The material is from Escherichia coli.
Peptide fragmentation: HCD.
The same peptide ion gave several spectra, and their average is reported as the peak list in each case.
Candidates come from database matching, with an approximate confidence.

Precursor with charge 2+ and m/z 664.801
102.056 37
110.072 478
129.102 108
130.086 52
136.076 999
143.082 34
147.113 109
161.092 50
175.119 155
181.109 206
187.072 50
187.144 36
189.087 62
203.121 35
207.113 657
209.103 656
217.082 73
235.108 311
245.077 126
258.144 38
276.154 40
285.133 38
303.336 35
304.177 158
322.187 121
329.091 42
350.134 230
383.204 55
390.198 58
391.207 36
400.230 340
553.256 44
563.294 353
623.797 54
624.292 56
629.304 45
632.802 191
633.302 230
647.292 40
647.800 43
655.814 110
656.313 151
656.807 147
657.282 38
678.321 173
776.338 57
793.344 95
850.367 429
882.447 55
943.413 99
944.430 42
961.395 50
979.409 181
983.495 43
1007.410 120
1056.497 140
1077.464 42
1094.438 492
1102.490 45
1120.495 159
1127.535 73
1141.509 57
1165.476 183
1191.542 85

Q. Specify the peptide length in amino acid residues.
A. Length: 11 residues.

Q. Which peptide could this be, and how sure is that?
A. HAISGYM(+15.99)YNEK [99%]

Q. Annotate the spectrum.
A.
102.056 → imm. E
110.072 → imm. H
129.102 → y1-H2O
130.086 → y1-NH3
136.076 → imm. Y
147.113 → y1
181.109 → a2
209.103 → b2
258.144 → y2-H2O
276.154 → y2
304.177 → b3-H2O
322.187 → b3
390.198 → y3
391.207 → b4-H2O
553.256 → y4
629.304 → b6
632.802 → p-CH4SO^2
633.302 → p-CH4SO^2+i
776.338 → b7
943.413 → y8-CH4SO
944.430 → y8-CH4SO+i
1007.410 → y8
1056.497 → y9-CH4SO
1102.490 → y9-H2O
1120.495 → y9
1127.535 → y10-CH4SO
1165.476 → b10-NH3
1191.542 → y10

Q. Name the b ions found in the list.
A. b2, b3, b6 and b7.

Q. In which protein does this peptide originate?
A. Thiol:disulfide interchange protein DsbG (dsbG, P77202), residues 66 to 76.

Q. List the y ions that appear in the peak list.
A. y1, y2, y3, y4, y8, y9 and y10.